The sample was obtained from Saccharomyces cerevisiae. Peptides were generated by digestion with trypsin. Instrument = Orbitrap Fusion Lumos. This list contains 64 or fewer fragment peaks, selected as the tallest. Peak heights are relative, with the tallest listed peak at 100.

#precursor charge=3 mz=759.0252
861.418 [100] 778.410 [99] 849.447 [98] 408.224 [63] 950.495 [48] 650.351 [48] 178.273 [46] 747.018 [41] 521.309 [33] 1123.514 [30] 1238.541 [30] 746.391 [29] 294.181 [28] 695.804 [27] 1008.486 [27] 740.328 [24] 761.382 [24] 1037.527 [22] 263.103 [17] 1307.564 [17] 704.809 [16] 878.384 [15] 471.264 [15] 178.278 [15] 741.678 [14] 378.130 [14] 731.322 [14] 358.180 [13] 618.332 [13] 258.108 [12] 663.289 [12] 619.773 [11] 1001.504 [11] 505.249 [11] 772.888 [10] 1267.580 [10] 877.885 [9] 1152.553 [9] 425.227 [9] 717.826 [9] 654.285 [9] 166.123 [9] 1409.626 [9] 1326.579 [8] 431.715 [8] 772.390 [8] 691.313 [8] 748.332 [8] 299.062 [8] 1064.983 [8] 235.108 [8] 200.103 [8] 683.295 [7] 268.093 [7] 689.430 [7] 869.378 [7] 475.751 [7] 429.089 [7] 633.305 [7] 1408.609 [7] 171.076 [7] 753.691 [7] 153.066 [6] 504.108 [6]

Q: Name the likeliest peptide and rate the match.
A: IPIM[+15.9949]FQDFDDSTAQEINFK
Probability: 95%

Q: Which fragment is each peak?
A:
ion	m/z
internal AQ	200.103
internal DF-28	235.108
internal QE	258.108
internal DF	263.103
y2	294.181
internal PIM[+15.9949]	358.180
internal DFD	378.130
y3	408.224
y7^2+	425.227
b4	471.264
y8^2+	475.751
internal PIM[+15.9949]F	505.249
y4	521.309
b5	618.332
internal PIM[+15.9949]FQ	633.305
y5	650.351
b6	746.391
internal PIM[+15.9949]FQD	748.332
y6-17	761.382
y6	778.410
y7	849.447
b7	861.418
y8	950.495
b8	1008.486
y9	1037.527
b9	1123.514
y10	1152.553
b10	1238.541
y11	1267.580
b11-18	1307.564
b12-18	1408.609

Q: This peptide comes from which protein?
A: Cohesin subunit SCC3 (IRR1, P40541), residues 840 to 858.